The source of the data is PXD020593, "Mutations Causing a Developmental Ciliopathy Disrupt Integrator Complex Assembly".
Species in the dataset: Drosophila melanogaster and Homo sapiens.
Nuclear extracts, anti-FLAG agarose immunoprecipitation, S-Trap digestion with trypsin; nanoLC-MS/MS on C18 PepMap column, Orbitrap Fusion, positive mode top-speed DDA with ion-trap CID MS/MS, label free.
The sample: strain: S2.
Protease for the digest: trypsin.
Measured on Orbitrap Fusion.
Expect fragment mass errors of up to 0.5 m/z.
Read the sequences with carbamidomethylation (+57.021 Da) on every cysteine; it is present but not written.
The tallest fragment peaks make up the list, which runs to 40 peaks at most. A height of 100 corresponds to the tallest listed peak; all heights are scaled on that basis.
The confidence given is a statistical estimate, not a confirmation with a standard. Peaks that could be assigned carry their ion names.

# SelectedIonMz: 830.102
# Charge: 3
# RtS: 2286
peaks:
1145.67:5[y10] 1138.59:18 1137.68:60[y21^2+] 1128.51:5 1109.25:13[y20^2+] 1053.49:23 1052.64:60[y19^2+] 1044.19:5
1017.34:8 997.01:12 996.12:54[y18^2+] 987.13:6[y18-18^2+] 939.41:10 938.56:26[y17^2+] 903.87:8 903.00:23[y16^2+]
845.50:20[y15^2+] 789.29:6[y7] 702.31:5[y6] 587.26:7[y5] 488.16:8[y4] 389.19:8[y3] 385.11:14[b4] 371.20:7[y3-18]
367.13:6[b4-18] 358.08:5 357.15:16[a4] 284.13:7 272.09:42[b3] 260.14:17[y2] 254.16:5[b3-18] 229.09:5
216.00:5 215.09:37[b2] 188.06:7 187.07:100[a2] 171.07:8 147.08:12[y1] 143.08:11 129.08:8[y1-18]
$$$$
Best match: TLGLLDADGNEIMKDISDVVEIK, probability 0.99
Mods: none; Bonds covered: 15 of 22; Protein: GEO12024p1 (Dmel\CG15019, Q9VZC8); Protein positions: 33-55; Organism: Drosophila melanogaster